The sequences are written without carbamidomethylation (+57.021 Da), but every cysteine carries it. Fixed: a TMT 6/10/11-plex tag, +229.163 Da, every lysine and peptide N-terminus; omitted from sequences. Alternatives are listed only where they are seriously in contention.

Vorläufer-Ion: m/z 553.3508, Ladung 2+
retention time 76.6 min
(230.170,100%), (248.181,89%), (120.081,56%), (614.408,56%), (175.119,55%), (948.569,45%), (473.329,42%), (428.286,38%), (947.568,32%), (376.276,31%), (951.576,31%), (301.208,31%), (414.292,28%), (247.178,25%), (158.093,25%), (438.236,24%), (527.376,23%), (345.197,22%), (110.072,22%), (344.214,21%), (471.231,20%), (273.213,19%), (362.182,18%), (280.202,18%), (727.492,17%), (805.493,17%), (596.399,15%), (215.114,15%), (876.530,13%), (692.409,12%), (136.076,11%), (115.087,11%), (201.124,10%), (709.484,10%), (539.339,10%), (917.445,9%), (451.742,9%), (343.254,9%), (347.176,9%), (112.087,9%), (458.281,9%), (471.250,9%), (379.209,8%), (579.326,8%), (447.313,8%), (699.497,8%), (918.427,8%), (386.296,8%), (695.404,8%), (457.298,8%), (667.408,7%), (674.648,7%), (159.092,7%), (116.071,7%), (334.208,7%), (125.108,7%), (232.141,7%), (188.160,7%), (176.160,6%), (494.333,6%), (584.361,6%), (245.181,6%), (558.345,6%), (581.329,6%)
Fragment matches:
175.119 → y1 +R
232.141 → y2 +G
379.209 → y3 +F
579.326 → y5 +SI
692.409 → y6 +L
805.493 → y7 +L
301.208 → b1 +A
414.292 → b2 +L
527.376 → b3 +L
614.408 → b4 +S
727.492 → b5 +I
158.093 → y1-NH3
215.114 → y2-NH3
362.182 → y3-NH3
596.399 → b4-H2O
709.484 → b5-H2O
273.213 → a1
386.296 → a2
699.497 → a5
112.087 → R-NH3 immonium
120.081 → F immonium
230.170 → whole tag
ID: ALLSIFGR [0.99]
Modifications: only the fixed ones
Formula: C49[13C]4H89N12[15N]O12
Theoretical neutral mass: 1104.6858 Da
Explained intensity: 44%
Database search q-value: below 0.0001
Neutral mass: 1104.687 Da
Stretches of unproven order: none

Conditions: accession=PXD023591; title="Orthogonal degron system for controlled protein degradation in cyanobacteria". Source species: Synechococcus elongatus PCC 7942 = FACHB-805. The sample: strain: PCC 7942; method: TMT labelling, nanoLC-MS/MS Q Exactive HF-X, HCD DDA; mixed conditions: uninduced, 2 h induced, 4 h induced degron system (3 replicates each). The digesting enzyme was trypsin.